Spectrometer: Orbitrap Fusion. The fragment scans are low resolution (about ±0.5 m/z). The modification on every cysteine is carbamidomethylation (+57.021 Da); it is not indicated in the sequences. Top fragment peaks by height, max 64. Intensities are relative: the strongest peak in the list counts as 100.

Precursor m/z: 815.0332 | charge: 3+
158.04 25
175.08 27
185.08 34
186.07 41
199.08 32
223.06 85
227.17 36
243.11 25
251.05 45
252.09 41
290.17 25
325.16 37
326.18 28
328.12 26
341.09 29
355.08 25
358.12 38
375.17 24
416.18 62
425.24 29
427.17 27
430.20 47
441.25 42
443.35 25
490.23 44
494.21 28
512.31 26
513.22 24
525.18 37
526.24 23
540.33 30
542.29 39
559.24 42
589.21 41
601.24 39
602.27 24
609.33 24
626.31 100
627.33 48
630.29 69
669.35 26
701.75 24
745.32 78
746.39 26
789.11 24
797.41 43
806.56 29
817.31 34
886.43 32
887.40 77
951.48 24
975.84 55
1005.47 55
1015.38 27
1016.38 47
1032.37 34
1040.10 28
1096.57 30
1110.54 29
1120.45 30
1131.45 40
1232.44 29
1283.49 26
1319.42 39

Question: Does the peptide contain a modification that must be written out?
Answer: Yes, as follows: a heavy SILAC label on R27.

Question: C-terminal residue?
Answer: Arginine (R)

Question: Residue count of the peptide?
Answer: A total of 27 residues.

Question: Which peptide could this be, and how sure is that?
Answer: NAGDLAPAGGAASASTDEAADAESGTR(+10) - confident

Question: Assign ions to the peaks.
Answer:
158.04 a2
185.08 y1
186.07 b2
243.11 b3
341.09 b4-17
358.12 b4
430.20 y4
525.18 b6-17
542.29 b6
559.24 y5
630.29 y6
745.32 y7
746.39 y7 iso1
887.40 y9
951.48 y21^2
1016.38 y10
1120.45 y25-18^2
1131.45 y11
1232.44 y12
1319.42 y13

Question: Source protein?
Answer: CDKN2A-interacting protein (CDKN2AIP, Q9NXV6), residues 42 to 68.

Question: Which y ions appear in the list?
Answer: y1, y4, y5, y6, y7, y9, y10, y11, y12, y13 and y21.

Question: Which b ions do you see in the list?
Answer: b2, b3, b4 and b6.